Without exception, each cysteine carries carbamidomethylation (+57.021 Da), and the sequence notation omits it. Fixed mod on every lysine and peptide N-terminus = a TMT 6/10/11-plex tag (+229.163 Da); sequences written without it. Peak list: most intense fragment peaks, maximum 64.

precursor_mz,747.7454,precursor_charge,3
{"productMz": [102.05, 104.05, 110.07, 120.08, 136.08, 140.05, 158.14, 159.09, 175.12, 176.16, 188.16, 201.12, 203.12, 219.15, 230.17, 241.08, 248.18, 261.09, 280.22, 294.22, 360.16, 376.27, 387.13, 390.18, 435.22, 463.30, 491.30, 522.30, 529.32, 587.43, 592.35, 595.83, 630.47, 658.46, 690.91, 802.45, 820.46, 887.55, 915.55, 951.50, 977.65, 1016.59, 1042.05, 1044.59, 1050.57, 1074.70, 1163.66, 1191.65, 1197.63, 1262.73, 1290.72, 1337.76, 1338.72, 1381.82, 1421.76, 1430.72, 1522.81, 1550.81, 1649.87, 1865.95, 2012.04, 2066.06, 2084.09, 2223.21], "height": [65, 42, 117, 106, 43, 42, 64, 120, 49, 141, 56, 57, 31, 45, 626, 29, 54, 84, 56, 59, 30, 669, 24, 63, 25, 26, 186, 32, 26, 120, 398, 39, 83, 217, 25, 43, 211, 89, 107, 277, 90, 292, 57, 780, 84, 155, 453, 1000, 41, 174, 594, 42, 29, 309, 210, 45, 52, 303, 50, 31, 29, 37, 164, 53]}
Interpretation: KAPCEFVMEVTDK - secure
Modifications: only the fixed ones
Chemical formula: C91[13C]12H168N19[15N]3O28S2
Error: -0.4 ppm
Backbone bonds with an ion: 11 of 12
Source protein: UTP--glucose-1-phosphate uridylyltransferase (NEMVEDRAFT_v1g178554, A7RIW3)
Protein positions: 265-277
Observed mass: 2240.214 Da
Assignments: immonium E 102.05, immonium M 104.05, immonium F 120.08, int(VT) 201.12, intact tag 230.17, int(ME) 261.09, b1^2 294.22, int(VME) 360.16, y1 376.27, int(PCE) 387.13, y2 491.30, b1 587.43, y3 592.35, a2 630.47, b2 658.46, y5-H2O 802.45, y5 820.46, a4 887.55, b4 915.55, y6 951.50, a5 1016.59, b5 1044.59, y7 1050.57, a6 1163.66, b6 1191.65, y8 1197.63, a7 1262.73, b7 1290.72, b8 1421.76, a9 1522.81, b9 1550.81, b10 1649.87, b12 1865.95

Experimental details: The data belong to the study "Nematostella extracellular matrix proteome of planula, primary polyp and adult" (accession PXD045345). The specimen is from Nematostella vectensis. Sample conditions: material: decellularized mesoglea (extracellular matrix). The digest was prepared with trypsin. Mass spectrometer used: Q Exactive.